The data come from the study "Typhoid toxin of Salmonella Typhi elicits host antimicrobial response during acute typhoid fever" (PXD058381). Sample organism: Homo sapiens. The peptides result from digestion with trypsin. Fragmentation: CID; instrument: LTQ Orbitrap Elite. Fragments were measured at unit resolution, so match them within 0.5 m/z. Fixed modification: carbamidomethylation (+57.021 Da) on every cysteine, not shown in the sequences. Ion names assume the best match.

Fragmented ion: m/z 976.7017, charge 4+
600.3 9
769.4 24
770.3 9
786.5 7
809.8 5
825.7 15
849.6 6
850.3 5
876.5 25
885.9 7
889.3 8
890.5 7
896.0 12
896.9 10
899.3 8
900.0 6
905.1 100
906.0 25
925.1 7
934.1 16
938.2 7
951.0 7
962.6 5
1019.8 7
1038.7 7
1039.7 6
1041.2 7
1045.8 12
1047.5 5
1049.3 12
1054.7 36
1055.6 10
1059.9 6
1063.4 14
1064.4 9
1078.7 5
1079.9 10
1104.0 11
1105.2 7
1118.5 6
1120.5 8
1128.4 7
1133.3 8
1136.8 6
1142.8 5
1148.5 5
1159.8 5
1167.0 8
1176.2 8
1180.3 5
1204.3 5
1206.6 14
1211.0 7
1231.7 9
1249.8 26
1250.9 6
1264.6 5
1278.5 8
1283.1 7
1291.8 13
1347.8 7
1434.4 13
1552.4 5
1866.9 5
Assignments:
y5: 600.3
y7 +GE: 786.5
y10 +PQH: 1148.5
y15++: 876.5
y16++ +G: 905.1
y18++ +WL: 1054.7
y19++ +V: 1104.0
y22++ +GYE: 1278.5
y25++ +PLT: 1434.4
b14++: 849.6
b15++ +V: 899.3
y16-H2O++: 896.0
b19-H2O++: 1118.5
y7-NH3 or y13++: 769.4
y18-H2O++ or y27-NH3+++: 1045.8
Potential peptides:
1. [-17.0265]-QCFSSCHM[+15.9949]PLTGYEVWLGTLFQNPQHGEPSLQR (strong, 90%)
PTMs: cyclisation to pyroglutamate on the N-terminus and oxidation on M8
Elemental formula: C172H251N47O52S3
Calculated mass: 3902.7603 Da
Bond coverage: 9 of 32
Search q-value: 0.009
Residues the ladder does not order: Q1-M8, P9-T11, G12-E14, W16-L17, T19-N23, P24-H26, G27-E28, P29-R33